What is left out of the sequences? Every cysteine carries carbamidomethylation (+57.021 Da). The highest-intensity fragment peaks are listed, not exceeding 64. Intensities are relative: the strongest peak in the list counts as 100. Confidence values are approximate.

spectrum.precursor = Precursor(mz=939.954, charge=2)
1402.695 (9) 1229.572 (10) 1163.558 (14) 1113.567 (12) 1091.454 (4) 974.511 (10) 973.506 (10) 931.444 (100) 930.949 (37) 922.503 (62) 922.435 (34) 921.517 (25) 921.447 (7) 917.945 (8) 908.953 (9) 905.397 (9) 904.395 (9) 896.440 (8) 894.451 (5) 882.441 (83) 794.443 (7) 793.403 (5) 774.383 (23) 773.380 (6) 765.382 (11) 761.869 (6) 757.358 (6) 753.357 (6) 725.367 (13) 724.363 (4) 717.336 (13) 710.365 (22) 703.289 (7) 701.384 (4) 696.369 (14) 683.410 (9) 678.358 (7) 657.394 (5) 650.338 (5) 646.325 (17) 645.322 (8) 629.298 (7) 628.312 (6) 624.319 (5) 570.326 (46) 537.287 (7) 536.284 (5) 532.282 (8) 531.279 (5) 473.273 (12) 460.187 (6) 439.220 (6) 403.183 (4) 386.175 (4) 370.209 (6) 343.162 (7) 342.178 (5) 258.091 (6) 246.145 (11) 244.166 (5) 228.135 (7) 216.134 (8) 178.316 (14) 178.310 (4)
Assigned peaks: parent-NH3++ = 931.444, y16++ = 882.441, parent-H2O++ = 930.949, b13++ = 710.365, y6 = 717.336, y12 = 1229.572, b13-NH3 = 1402.695, y14++ = 761.869, y14-NH3++ = 753.357, y4 = 460.187, b5 = 650.338
Top candidate: DLQHRAQAGANTRPCPS (prob. 90%)
Molecular formula: C75H123N29O26S | Explained intensity: 35% | Bonds covered: 5 of 16 | Protein: Basement membrane-specific heparan sulfate proteoglycan core protein (HSPG2, P98160) | Residues whose order the peaks leave open: L2-Q3, H4-R5, A6-N11, T12-R13, P14-S17

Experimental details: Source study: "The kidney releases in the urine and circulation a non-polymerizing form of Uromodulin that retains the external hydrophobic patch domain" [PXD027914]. organism=Homo sapiens. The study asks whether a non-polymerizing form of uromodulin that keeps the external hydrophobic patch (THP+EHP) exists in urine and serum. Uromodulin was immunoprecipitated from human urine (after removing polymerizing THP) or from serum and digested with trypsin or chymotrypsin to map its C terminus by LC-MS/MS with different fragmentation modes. Recorded for this sample: method: Orbitrap Fusion Lumos, chymotrypsin digest, EThcD. Proteolytic enzyme: chymotrypsin. The experiment used HCD for fragmentation.